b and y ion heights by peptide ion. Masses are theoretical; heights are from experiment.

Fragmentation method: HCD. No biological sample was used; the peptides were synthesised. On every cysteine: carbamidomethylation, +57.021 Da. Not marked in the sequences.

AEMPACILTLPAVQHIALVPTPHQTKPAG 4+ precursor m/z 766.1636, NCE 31
201.087=1.00 <b(2)>
244.129=0.40 <y(3)>
332.127=0.13 <b(3)>
369.698=0.07 <y(7)²⁺>
372.224=0.08 <y(4)>
418.225=0.49 <y(8)²⁺>
429.180=0.04 <b(4)>
473.272=0.08 <y(5)>
500.217=0.03 <b(5)>
517.275=0.41 <y(10)²⁺>
522.963=0.05 <y(15)³⁺>
566.809=0.10 <y(11)²⁺>
601.330=0.12 <y(6)>
623.351=0.04 <y(12)²⁺>
654.702=0.44 <y(19)³⁺>
658.870=0.09 <y(13)²⁺>
660.248=0.05 <b(6)>
692.397=0.08 <y(20)³⁺>
715.412=0.04 <y(14)²⁺>
726.079=0.07 <y(21)³⁺>
738.389=0.08 <y(7)>
763.774=0.06 <y(22)³⁺>
773.332=0.05 <b(7)>
783.941=0.06 <y(15)²⁺>
835.442=0.31 <y(8)>
847.970=0.04 <y(16)²⁺>
886.416=0.02 <b(8)>
897.505=0.02 <y(17)²⁺>
933.023=0.03 <y(18)²⁺>
936.490=0.05 <y(9)>
972.526=0.07 <b(27)³⁺>
981.550=0.65 <y(19)²⁺>
1033.542=0.84 <y(10)>
1038.092=0.12 <y(20)²⁺>
1088.615=0.21 <y(21)²⁺>
1132.611=0.13 <y(11)>
1145.157=0.15 <y(22)²⁺>
1201.700=0.04 <y(23)²⁺>
1245.695=0.06 <y(12)>
1316.732=0.19 <y(13)>
1429.816=0.06 <y(14)>
1566.875=0.04 <y(15)>

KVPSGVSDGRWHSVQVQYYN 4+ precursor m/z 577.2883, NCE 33
133.061=1.00 <y(1)>
228.171=0.16 <b(2)>
296.124=0.14 <y(2)>
465.237=0.05 <b(13)³⁺>
492.267=0.01 <b(10)²⁺>
498.260=0.04 <b(14)³⁺>
540.946=0.30 <b(15)³⁺>
573.969=0.12 <b(16)³⁺>
616.655=0.11 <b(17)³⁺>
653.836=0.02 <b(12)²⁺>
746.886=0.25 <b(14)²⁺>
770.404=0.03 <b(8)>
810.916=0.40 <b(15)²⁺>
860.450=0.14 <b(16)²⁺>
924.479=0.13 <b(17)²⁺>
1006.011=0.04 <b(18)²⁺>

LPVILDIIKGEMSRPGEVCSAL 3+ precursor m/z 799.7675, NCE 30
132.102=0.62 <y(1)>
203.139=0.42 <y(2)>
211.144=0.78 <b(2)>
290.171=0.12 <y(3)>
310.213=1.00 <b(3)>
423.297=0.40 <b(4)>
450.202=0.14 <y(4)>
536.381=0.11 <b(5)>
651.408=0.46 <b(6)>
760.863=0.12 <y(14)²⁺>
764.492=0.34 <b(7)>
783.458=0.14 <b(14)²⁺>
817.405=0.06 <y(15)²⁺>
832.387=0.20 <y(8)>
877.576=0.08 <b(8)>
925.016=0.13 <b(17)²⁺>
931.461=0.14 <y(17)²⁺>
974.550=0.22 <b(18)²⁺>
988.003=0.35 <y(18)²⁺>
988.488=0.38 <y(9)>
1044.545=0.35 <y(19)²⁺>
1054.566=0.19 <b(19)²⁺>
1075.520=0.13 <y(10)>
1094.079=0.25 <y(20)²⁺>
1098.082=0.19 <b(20)²⁺>
1142.606=0.22 <y(21)²⁺>
1206.561=0.06 <y(11)>
1392.625=0.26 <y(13)>
1520.720=0.09 <y(14)>

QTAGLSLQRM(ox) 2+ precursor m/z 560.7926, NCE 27
166.053=0.07 <y(1)>
230.114=0.26 <b(2)>
301.151=0.05 <b(3)>
322.154=0.16 <y(2)>
325.668=0.02 <y(5)²⁺>
358.172=0.04 <b(4)>
382.210=0.05 <y(6)²⁺>
410.721=0.03 <y(7)²⁺>
446.239=0.05 <y(8)²⁺>
450.213=0.28 <y(3)>
471.256=0.04 <b(5)>
478.270=0.03 <b(9)²⁺>
496.763=0.02 <y(9)²⁺>
558.288=0.01 <b(6)>
563.297=0.30 <y(4)>
650.329=1.00 <y(5)>
671.372=0.01 <b(7)>
763.413=0.11 <y(6)>
799.431=0.01 <b(8)>
820.435=0.28 <y(7)>
891.472=0.35 <y(8)>
955.532=0.01 <b(9)>
992.519=0.05 <y(9)>

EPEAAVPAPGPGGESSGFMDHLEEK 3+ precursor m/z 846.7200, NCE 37
147.113=0.15 <y(1)>
227.103=0.20 <b(2)>
276.155=0.26 <y(2)>
356.145=0.07 <b(3)>
405.198=0.21 <y(3)>
427.182=0.09 <b(4)>
498.219=0.24 <b(5)>
518.282=0.20 <y(4)>
597.288=0.24 <b(6)>
655.341=0.47 <y(5)>
770.368=0.17 <y(6)>
810.354=0.34 <y(15)²⁺>
838.865=0.18 <y(16)²⁺>
887.391=1.00 <y(17)²⁺>
901.408=0.12 <y(7)>
1105.498=0.12 <y(9)>
1192.530=0.16 <y(10)>
1279.562=0.21 <y(11)>
1465.626=0.11 <y(13)>
1522.648=0.07 <y(14)>
1619.701=0.10 <y(15)>
1676.722=0.12 <y(16)>

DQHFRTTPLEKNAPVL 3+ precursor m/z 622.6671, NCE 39
132.102=0.94 <y(1)>
191.079=0.23 <b(3)²⁺>
231.170=0.34 <y(2)>
244.093=0.50 <b(2)>
328.223=0.72 <y(3)>
342.664=0.45 <b(5)²⁺>
381.152=1.00 <b(3)>
393.188=0.24 <b(6)²⁺>
399.260=0.13 <y(4)>
443.712=0.64 <b(7)²⁺>
528.220=0.16 <b(4)>
548.780=0.25 <b(9)²⁺>
613.302=0.40 <b(10)²⁺>
641.398=0.05 <y(6)>
677.349=0.18 <b(11)²⁺>
684.321=0.18 <b(5)>
734.371=0.32 <b(12)²⁺>
769.889=0.12 <b(13)²⁺>
785.369=0.12 <b(6)>
886.417=0.63 <b(7)>
1096.553=0.27 <b(9)>
1225.596=0.47 <b(10)>

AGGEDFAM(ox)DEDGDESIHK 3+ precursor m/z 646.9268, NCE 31
129.066=0.74 <b(2)>
147.113=0.54 <y(1)>
186.087=0.62 <b(3)>
284.172=0.82 <y(2)>
315.130=0.38 <b(4)>
393.193=0.12 <y(7)²⁺>
430.157=0.15 <b(5)>
450.707=0.13 <y(8)²⁺>
484.288=0.30 <y(4)>
572.741=0.20 <y(10)²⁺>
577.225=0.18 <b(6)>
613.330=0.33 <y(5)>
648.262=0.24 <b(7)>
681.778=1.00 <y(12)²⁺>
728.357=0.19 <y(6)>
755.312=0.64 <y(13)²⁺>
785.379=0.87 <y(7)>
812.825=0.63 <y(14)²⁺>
900.406=0.82 <y(8)>
905.857=0.22 <y(16)²⁺>
1029.448=0.25 <y(9)>
1144.475=0.82 <y(10)>
1291.511=0.25 <y(11)>

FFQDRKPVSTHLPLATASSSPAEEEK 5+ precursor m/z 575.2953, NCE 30
147.113=0.09 <y(1)>
276.155=0.10 <y(2)>
295.144=0.06 <b(2)>
351.669=0.95 <y(6)²⁺>
395.185=0.10 <y(7)²⁺>
405.198=0.06 <y(3)>
411.716=0.03 <b(6)²⁺>
448.567=0.05 <b(11)³⁺>
486.261=0.10 <b(12)³⁺>
509.777=0.03 <b(8)²⁺>
518.612=0.11 <b(13)³⁺>
534.241=0.16 <y(4)>
538.230=0.02 <b(4)>
553.293=0.02 <b(9)²⁺>
556.307=0.26 <b(14)³⁺>
579.986=0.23 <b(15)³⁺>
605.278=0.35 <y(5)>
613.669=0.21 <b(16)³⁺>
637.348=0.10 <b(17)³⁺>
666.358=0.03 <b(18)³⁺>
672.346=0.33 <b(11)²⁺>
702.330=1.00 <y(6)>
728.888=0.57 <b(12)²⁺>
777.415=0.04 <b(13)²⁺>
789.362=0.12 <y(7)>
822.426=0.03 <b(6)>
833.957=0.11 <b(14)²⁺>
869.475=0.22 <b(15)²⁺>
876.395=0.06 <y(8)>
919.999=0.11 <b(16)²⁺>
955.518=0.07 <b(17)²⁺>
963.427=0.03 <y(9)>
999.034=0.01 <b(18)²⁺>
1456.770=0.02 <b(12)>

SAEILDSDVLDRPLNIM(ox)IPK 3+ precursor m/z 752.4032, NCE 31
147.113=0.09 <y(1)>
159.076=0.56 <b(2)>
244.166=0.57 <y(2)>
288.119=1.00 <b(3)>
357.250=0.09 <y(3)>
401.203=0.30 <b(4)>
504.285=0.03 <y(4)>
514.287=0.04 <b(5)>
549.329=0.08 <y(9)²⁺>
606.842=0.04 <y(10)²⁺>
617.369=0.02 <y(5)>
663.384=0.09 <y(11)²⁺>
712.918=0.14 <y(12)²⁺>
770.432=0.09 <y(13)²⁺>
813.948=0.27 <y(14)²⁺>
871.461=0.72 <y(15)²⁺>
928.003=0.88 <y(16)²⁺>
930.441=0.02 <b(9)>
941.549=0.03 <y(8)>
984.545=0.32 <y(17)²⁺>
1049.067=0.15 <y(18)²⁺>

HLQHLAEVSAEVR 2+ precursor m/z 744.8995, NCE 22
175.119=0.28 <y(1)>
251.150=1.00 <b(2)>
274.187=0.36 <y(2)>
379.209=0.36 <b(3)>
474.267=0.06 <y(4)>
516.268=0.20 <b(4)>
555.799=0.04 <y(10)²⁺>
561.299=0.16 <y(5)>
608.309=0.04 <b(11)²⁺>
619.828=0.32 <y(11)²⁺>
629.352=0.44 <b(5)>
660.367=0.17 <y(6)>
676.370=0.46 <y(12)²⁺>
700.389=0.15 <b(6)>
789.410=0.16 <y(7)>
829.432=0.13 <b(7)>
860.447=0.62 <y(8)>
928.500=0.12 <b(8)>
973.531=0.26 <y(9)>
1110.590=0.49 <y(10)>
1215.612=0.23 <b(11)>
1238.649=0.74 <y(11)>
1314.680=0.13 <b(12)>
1351.733=0.04 <y(12)>

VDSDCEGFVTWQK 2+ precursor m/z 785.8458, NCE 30
147.113=0.18 <y(1)>
215.103=0.71 <b(2)>
275.171=0.46 <y(2)>
302.135=0.07 <b(3)>
417.162=0.17 <b(4)>
461.251=0.56 <y(3)>
562.298=1.00 <y(4)>
577.769=0.06 <y(9)²⁺>
661.367=0.42 <y(5)>
808.435=0.17 <y(6)>
865.457=0.78 <y(7)>
994.499=0.39 <y(8)>
1154.530=0.25 <y(9)>
1269.557=0.14 <y(10)>
1356.589=0.17 <y(11)>
1471.616=0.05 <y(12)>

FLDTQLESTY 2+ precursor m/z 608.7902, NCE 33
182.081=1.00 <y(1)>
261.160=0.21 <b(2)>
283.129=0.39 <y(2)>
370.161=0.07 <y(3)>
376.187=0.17 <b(3)>
477.234=0.07 <b(4)>
605.293=0.20 <b(5)>
718.377=0.13 <b(6)>
847.420=0.03 <b(7)>